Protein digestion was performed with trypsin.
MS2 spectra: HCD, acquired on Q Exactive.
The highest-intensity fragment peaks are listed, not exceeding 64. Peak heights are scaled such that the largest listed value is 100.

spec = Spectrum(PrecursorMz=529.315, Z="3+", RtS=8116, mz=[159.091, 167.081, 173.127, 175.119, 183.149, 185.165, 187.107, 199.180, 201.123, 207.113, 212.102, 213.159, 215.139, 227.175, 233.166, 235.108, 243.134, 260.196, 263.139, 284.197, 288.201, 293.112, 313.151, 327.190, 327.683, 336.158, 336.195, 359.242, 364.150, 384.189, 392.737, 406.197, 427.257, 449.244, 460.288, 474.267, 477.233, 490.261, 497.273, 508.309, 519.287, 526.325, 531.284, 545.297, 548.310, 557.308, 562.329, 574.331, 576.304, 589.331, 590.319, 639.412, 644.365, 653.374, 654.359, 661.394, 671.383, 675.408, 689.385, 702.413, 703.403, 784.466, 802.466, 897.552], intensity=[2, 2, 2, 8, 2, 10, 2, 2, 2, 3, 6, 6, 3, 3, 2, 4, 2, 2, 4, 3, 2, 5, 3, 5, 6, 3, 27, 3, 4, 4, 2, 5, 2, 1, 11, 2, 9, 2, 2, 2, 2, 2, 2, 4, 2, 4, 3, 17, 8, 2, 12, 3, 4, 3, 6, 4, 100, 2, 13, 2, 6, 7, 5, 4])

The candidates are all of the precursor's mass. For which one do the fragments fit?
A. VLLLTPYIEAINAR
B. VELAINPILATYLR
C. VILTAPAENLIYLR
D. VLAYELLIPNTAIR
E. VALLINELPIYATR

(D)
The matched b and y ions number 2 for A, 3 for B, 3 for C, 15 for D and 2 for E.

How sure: high
Assigned peaks:
175.119 y1
185.165 a2
199.180 LL-CO internal
207.113 AY-CO internal
212.102 PN internal
213.159 b2
215.139 EL-CO internal
227.175 LL internal
235.108 AY internal
243.134 EL internal
284.197 b3
288.201 y2
293.112 YE internal
313.151 PNT internal
327.190 y6-H2O++
327.683 y6-NH3++
336.195 y6++
359.242 y3
364.150 AYE internal
384.189 PNTA internal
392.737 y7++
406.197 YEL internal
460.288 y4
477.233 LAYE internal
497.273 PNTAI internal
548.310 a5
557.308 y5-NH3
574.331 y5
576.304 b5
653.374 y6-H2O
654.359 y6-NH3
661.394 a6
671.383 y6
689.385 b6
784.466 y7
802.466 b7
897.552 y8